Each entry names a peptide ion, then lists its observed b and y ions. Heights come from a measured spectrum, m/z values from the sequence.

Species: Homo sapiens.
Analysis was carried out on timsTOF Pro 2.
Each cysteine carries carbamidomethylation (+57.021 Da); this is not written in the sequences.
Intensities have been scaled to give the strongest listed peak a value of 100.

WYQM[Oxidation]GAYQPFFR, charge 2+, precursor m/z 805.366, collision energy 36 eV
322.187 11 y2
350.150 77 b2
469.256 76 y3
478.208 37 b3
566.309 80 y4
625.244 56 b4
694.367 72 y5
753.302 40 b6
857.430 100 y6
916.366 37 b7
928.468 75 y7
985.489 54 y8
1044.424 33 b8
1132.524 72 y9
1260.583 14 y10

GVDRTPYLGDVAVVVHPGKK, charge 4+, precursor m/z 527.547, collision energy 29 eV
272.124 34 b3
313.666 26 b6++
332.229 22 y3
382.742 37 y7++
395.198 19 b7++
428.225 6 b4
429.282 25 y4
432.277 27 y8++
467.795 37 y9++
517.329 44 y10++
529.273 24 b5
537.764 20 b10++
566.341 39 y5
574.843 22 y11++
587.299 30 b11++
603.354 46 y12++
626.326 10 b6
659.896 22 y13++
665.409 27 y6
741.427 22 y14++
764.478 68 y7
789.389 100 b7
840.478 17 y16++
863.546 36 y8
902.473 19 b8
934.583 23 y9
959.495 10 b9
1033.652 16 y10
1074.521 24 b10
1205.700 21 y12

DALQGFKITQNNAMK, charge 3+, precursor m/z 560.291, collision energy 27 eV
278.153 13 y2
300.155 14 b3
428.214 9 b4
463.233 11 y4
524.284 29 y9++
551.798 18 b10++
577.276 20 y5
597.819 15 y10++
608.820 24 b11++
626.329 78 y11++
632.304 4 b6
690.359 100 y12++
705.335 17 y6
746.901 45 y13++
760.399 10 b7
806.383 18 y7
873.483 2 b8
919.467 28 y8
974.531 6 b9
1047.562 11 y9
1216.632 12 b11
1251.651 5 y11

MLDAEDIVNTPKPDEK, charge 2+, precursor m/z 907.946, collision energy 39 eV
675.265 43 b6
713.383 79 y6
814.430 100 y7
887.418 63 b8
1140.626 84 y10

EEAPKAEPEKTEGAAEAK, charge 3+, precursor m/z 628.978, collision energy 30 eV
218.150 9 y2
259.092 15 b2
330.130 18 b3
388.693 23 y8++
418.230 33 y4
452.740 24 y9++
489.267 16 y5
491.230 33 b9++
546.288 18 y6
555.277 39 b5
565.788 43 y11++
605.801 26 b11++
626.314 17 b6
630.309 13 y12++
665.828 27 y13++
670.322 51 b12++
675.331 18 y7
698.833 24 b13++
729.875 32 y14++
755.357 68 b7
769.870 19 b15++
776.378 24 y8
778.402 48 y15++
813.920 23 y16++
834.392 100 b16++
869.910 20 b17++
878.442 29 y17++
904.473 29 y9
981.452 4 b9
1033.516 4 y10
1109.547 10 b10
1130.569 19 y11
1210.595 12 b11
1339.638 21 b12

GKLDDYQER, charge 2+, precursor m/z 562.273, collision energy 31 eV
299.208 5 b3
304.162 9 y2
414.235 18 b4
432.220 12 y3
529.262 7 b5
595.283 27 y4
692.325 5 b6
710.310 39 y5
825.337 76 y6
938.421 100 y7
949.426 4 b8

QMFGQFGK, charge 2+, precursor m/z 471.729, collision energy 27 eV
351.203 35 y3
464.196 9 b4
479.261 26 y4
536.283 58 y5
683.351 100 y6
796.345 13 b7
814.392 22 y7

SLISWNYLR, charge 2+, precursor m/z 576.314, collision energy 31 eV
314.207 29 b3
401.239 17 b4
451.266 37 y3
565.309 23 y4
701.362 29 b6
751.389 82 y5
838.421 100 y6
951.505 74 y7

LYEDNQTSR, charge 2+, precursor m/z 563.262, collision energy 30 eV
277.155 16 b2
363.199 8 y3
406.197 5 b3
491.257 9 y4
521.224 2 b4
605.300 21 y5
635.267 3 b5
720.327 19 y6
763.326 4 b6
849.370 100 y7
864.373 5 b7
951.405 4 b8
1012.433 23 y8